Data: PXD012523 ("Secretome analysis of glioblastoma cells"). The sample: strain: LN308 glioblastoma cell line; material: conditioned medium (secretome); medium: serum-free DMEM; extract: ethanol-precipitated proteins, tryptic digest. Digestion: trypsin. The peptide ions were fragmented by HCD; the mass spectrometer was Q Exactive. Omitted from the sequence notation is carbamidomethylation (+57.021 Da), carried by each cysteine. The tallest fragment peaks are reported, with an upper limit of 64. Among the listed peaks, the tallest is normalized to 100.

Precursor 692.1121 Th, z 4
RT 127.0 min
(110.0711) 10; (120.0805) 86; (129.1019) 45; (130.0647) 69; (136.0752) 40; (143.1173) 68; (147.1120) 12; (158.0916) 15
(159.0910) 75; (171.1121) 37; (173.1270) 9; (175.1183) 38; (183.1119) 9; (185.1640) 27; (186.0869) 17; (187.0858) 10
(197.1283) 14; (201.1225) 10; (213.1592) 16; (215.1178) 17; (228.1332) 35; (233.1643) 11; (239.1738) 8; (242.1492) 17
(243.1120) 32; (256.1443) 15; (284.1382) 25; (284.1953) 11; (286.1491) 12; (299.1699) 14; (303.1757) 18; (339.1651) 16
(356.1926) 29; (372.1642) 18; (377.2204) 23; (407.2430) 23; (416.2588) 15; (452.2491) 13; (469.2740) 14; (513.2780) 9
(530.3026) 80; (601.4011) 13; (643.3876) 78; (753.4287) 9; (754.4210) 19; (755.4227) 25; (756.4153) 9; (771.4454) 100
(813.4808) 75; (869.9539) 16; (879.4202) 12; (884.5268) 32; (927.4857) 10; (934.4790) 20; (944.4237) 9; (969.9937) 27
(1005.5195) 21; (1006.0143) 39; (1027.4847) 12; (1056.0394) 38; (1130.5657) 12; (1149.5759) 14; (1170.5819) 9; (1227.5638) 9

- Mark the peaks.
  175.1183: y1 +R, 303.1757: y2 +Q, 416.2588: y3 +L, 530.3026: y4 +N, 643.3876: y5 +I, 771.4454: y6 +Q, 884.5268: y7 +I, 755.4227: y11^2, 869.9539: y13^2 +ND, 934.4790: y14^2 +E, 969.9937: y15^2 +A, 1005.5195: y16^2 +A, 1056.0394: y17^2 +T, 171.1121: b2 +GL, 284.1953: b3 +I, 469.2740: b5 +NA, 158.0916: y1-NH3, 286.1491: y2-NH3, 513.2780: y4-NH3, 754.4210: y6-NH3, 452.2491: b5-NH3, 143.1173: a2, 186.0869: internal NA, 228.1332: internal IN, 242.1492: internal IQ, 256.1443: internal WP-CO, 284.1382: internal WP, 299.1699: internal INA, 356.1926: internal QIN, 372.1642: internal NAW, 159.0910: W immonium, 1006.0143: y16^2+i

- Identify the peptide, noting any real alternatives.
  #1 GLINAWTAAENDRWPWIQINLQR (confidence 0.99)

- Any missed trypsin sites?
  It contains 1, located after R13.

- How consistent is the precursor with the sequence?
  Theoretical m/z = 692.1122, thus error = -0.2 ppm.